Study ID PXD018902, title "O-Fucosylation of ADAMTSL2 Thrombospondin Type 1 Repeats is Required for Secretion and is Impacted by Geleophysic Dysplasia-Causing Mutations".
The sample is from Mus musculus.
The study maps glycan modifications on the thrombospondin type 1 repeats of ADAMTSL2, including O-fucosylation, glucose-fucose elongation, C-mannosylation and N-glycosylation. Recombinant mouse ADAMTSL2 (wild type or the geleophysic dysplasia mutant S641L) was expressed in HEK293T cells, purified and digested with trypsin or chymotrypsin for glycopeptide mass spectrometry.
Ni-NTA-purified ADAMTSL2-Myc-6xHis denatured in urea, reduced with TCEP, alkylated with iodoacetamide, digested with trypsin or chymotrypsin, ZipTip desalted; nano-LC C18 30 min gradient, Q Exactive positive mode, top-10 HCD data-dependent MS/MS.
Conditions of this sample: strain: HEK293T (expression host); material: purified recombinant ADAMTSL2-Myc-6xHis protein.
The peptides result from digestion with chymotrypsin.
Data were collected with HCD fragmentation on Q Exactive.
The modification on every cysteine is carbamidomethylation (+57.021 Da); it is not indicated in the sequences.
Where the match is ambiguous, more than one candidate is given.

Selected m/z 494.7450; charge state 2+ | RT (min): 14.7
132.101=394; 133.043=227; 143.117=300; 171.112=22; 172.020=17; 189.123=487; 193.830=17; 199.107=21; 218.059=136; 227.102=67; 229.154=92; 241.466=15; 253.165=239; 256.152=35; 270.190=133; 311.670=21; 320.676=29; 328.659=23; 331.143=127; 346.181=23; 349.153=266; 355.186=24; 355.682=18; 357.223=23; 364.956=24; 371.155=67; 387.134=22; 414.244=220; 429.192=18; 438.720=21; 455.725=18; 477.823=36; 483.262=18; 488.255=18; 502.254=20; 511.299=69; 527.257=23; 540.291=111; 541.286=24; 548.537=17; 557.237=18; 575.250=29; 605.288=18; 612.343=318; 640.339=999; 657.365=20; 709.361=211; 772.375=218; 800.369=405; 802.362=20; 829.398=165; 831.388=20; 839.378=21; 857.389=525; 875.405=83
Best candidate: IRSGPECGL - 99%
Formula: C40H69N13O14S | Calculated monoisotopic mass: 987.4808 Da | Precursor error: -5.4 ppm | Source protein: ADAMTS-like protein 2 (Adamtsl2, Q7TSK7) | Position in protein: 837-845 | Precursor neutral mass: 987.475 Da | Order not shown by the fragments: none
Peak annotations:
640.339,b6+
857.389,b8+
189.123,y2+
800.369,b7+
132.101,y1+
612.343,a6+
349.153,y3+
253.165,b2-NH3+
133.043,immonium C(cam)
414.244,b4+
772.375,a7+
829.398,a8+
218.059,internal CG
270.190,b2+
331.143,y3-H2O+
875.405,y8+
511.299,b5+
371.155,internal SGPE
227.102,internal PE
256.152,b5++
575.250,y5+
320.676,b6++
357.223,b3+
171.112,y2-H2O+
387.134,internal PEC
311.670,b6-H2O++
199.107,internal PE-CO
839.378,b8-H2O+
557.237,y5-H2O+